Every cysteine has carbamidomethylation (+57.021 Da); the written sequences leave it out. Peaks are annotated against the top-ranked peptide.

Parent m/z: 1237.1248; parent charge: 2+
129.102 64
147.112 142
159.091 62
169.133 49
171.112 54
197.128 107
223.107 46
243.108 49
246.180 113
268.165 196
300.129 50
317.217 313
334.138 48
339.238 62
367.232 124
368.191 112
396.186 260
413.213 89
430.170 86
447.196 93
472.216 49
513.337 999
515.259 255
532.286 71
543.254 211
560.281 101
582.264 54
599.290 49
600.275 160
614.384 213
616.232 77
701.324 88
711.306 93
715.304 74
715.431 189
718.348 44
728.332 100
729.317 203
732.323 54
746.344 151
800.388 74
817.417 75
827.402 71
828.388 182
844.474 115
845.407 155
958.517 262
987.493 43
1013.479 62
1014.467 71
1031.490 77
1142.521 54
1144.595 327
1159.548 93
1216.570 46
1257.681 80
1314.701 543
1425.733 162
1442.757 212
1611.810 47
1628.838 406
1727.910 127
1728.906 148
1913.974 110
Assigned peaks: 147.112 y1 +K, 246.180 y2 +V, 317.217 y3 +A, 513.337 y5 +PV, 614.384 y6 +T, 715.431 y7 +T, 844.474 y8 +E, 958.517 y9 +N, 1144.595 y10 +W, 1257.681 y11 +I, 1314.701 y12 +G, 1442.757 y13 +Q, 1628.838 y14 +W, 1727.910 y15 +V, 1913.974 y17 +GE, 171.112 b2 +LG, 413.213 b5 +AGN, 560.281 b6 +F, 746.344 b8 +GE, 845.407 b9 +V, 1031.490 b10 +W, 1159.548 b11 +Q, 1216.570 b12 +G, 129.102 y1-18, 1425.733 y13-17, 1611.810 y14-17, 396.186 b5-17, 543.254 b6-17, 599.290 b7-18, 600.275 b7-17, 728.332 b8-18, 729.317 b8-17, 827.402 b9-18, 828.388 b9-17, 1013.479 b10-18, 1014.467 b10-17, 1142.521 b11-17, 532.286 a6, 718.348 a8, 817.417 a9, 169.133 PV-28 internal, 197.128 PV internal, 243.108 AGN internal, 268.165 PVA internal, 300.129 GAGN internal, 334.138 FGE internal, 367.232 PVAV internal, 430.170 WNE internal, 472.216 GEVW internal, 159.091 imm. W, 1728.906 y15+i
Candidate peptides:
1. LGAGNFGEVWQGIWNETTPVAVK, probability 0.99
PTMs: none; Elemental formula: C114H169N29O33; Theoretical neutral mass: 2472.2438 Da; Precursor error: -3.5 ppm; Protein: Tyrosine-protein kinase (LOC116293580, A0A6P8HKI4); Location: 246-268; Measured neutral mass: 2472.235 Da; Stretches of unproven order: L1-G2, A3-N5, G7-E8, P19-V20

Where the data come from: Organism of origin: Actinia fragacea. The sample: material: nematocysts; extract: SDT buffer protein extract, trypsin digest. Protein cleavage by trypsin. Spectra from Q Exactive HF.